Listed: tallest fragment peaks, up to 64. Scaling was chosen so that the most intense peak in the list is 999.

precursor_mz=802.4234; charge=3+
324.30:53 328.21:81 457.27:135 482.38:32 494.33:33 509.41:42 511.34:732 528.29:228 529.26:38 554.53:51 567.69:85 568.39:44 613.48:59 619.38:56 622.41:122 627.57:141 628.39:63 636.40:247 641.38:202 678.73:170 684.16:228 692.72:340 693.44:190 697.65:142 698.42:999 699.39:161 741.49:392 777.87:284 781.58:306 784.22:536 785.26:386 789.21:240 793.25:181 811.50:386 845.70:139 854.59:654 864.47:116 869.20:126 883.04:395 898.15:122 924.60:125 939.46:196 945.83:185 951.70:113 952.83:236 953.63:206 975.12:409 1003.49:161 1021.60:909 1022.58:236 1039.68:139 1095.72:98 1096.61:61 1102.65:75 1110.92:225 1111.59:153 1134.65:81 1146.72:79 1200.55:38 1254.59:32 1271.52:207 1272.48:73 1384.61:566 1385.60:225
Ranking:
1. IANDNSLNHEYLPILGLAEFR(+6) (confidence 0.99)
Elemental formula: C102[13C]6H167N29O33 | Calculated monoisotopic mass: 2404.2482 Da | Mass error: +0.1 ppm | Bonds covered: 10 of 20 | Protein match: Aspartate aminotransferase, cytoplasmic (GOT1, P17174) | Taxon: Homo sapiens | Precursor neutral mass: 2404.248 Da | Residues the ladder does not order: N3-Y11, L17-A18, F20-R21
Fragment assignments:
mz,ion
328.21,y2+
457.27,y3+
528.29,y4+ or b5+
567.69,y10++
636.40,b11++
641.38,y5+
692.72,b12++
698.42,y6+
699.39,y6+ isotope
741.49,b13++
811.50,y7+
854.59,b15++
883.04,b16++
924.60,y8+
939.46,b17++ or y16++
975.12,b18++
1021.60,y9+
1022.58,y9+ isotope
1039.68,b19++
1110.92,y19++
1134.65,y10+
1146.72,y20++
1254.59,b11-NH3+
1271.52,b11+
1272.48,b11+ isotope
1384.61,b12+
1385.60,b12+ isotope

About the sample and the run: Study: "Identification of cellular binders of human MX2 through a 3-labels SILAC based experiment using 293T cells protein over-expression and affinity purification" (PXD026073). The sample material stems from Homo sapiens. Experimental condition: strain: 293T; material: cell lysate; extract: streptavidin affinity purification. The enzyme used for digestion was trypsin. The instrument was LTQ Orbitrap Velos. Fragments were measured at unit resolution, so match them within 0.5 m/z.